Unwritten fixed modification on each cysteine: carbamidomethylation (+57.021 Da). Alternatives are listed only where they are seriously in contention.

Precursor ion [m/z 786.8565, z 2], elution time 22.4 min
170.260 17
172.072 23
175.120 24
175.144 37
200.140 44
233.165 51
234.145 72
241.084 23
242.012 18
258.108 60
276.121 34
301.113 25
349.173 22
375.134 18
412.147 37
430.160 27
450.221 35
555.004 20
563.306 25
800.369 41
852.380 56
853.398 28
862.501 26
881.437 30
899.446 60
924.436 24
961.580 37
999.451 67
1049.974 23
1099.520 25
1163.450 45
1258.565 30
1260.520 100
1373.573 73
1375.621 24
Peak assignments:
mz,ion
234.145,y2
349.173,y3
450.221,y4
563.306,y5
852.380,y7
999.451,y8
1373.573,y11
200.140,b2
375.134,internal DCV
Putative IDs: {"AKDCVFCELTDSK": "near certain, 99%"}
Modifications: only the fixed ones | Precursor mass error: +1.6 ppm | Backbone bonds with an ion: 7 of 12 | From protein: Sperm acrosome associated 4 (SPACA4, M3Z6M6) | Residues: 20-32 | Observed mass: 1571.698 Da | Peptide ends: one end was not made by the enzyme

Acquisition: Biological source: Mustela nigripes. Sample details: material: semen (pooled by diet group); method: C18 nanoLC 60 min, Orbitrap Exploris 480, data-dependent acquisition. The protein sample was treated with trypsin for digestion.